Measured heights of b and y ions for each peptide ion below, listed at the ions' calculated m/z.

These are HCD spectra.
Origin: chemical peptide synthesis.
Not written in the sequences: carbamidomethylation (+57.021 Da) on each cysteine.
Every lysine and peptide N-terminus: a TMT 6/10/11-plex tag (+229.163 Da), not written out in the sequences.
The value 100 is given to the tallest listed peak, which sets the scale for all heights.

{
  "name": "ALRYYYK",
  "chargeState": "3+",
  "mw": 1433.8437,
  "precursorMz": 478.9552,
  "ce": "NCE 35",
  "mz": [376.276, 539.339, 702.402, 285.700, 865.466, 414.291, 301.207, 567.829, 448.763, 530.295, 367.232, 270.173, 570.393, 1059.583, 511.287, 896.519],
  "h": [100, 94, 42, 41, 29, 25, 23, 14, 7, 7, 5, 3, 3, 3, 2, 2],
  "ion": ["y1", "y2", "y3", "b3^2+", "y4", "b2", "b1", "y6^2+", "b5^2+", "b6^2+", "b4^2+", "y2^2+", "b3", "b6", "y5^2+", "b5"]
}

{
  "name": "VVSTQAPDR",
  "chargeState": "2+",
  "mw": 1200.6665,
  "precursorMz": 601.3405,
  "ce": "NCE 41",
  "mz": [175.119, 329.239, 744.445, 873.442, 428.307, 774.374, 515.339, 815.482, 387.199, 616.387, 458.236, 1027.562, 687.342],
  "h": [100, 37, 24, 23, 20, 15, 13, 13, 12, 11, 8, 7, 6],
  "ion": ["y1", "b1", "b5", "y8", "b2", "y7", "b3", "b6", "y3", "b4", "y4", "b8", "y6"]
}

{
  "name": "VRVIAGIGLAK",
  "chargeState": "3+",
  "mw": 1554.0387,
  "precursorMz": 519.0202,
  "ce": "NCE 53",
  "mz": [447.313, 243.174, 376.276, 329.239, 413.279, 485.340, 617.418, 825.551, 498.332, 292.708, 349.250, 384.768, 560.397, 995.656, 469.821, 584.408, 768.529, 697.492, 787.524, 938.635, 858.561, 554.874, 730.502],
  "h": [100, 93, 69, 48, 37, 25, 24, 21, 15, 12, 12, 11, 9, 9, 8, 8, 7, 6, 3, 3, 2, 1, 1],
  "ion": ["y2", "b2^2+", "y1", "b1", "b6^2+", "b2", "y4", "b6", "b8^2+", "b3^2+", "b4^2+", "b5^2+", "y3", "b8", "b7^2+", "b3", "b5", "b4", "y6", "b7", "y7", "b9^2+", "y5"]
}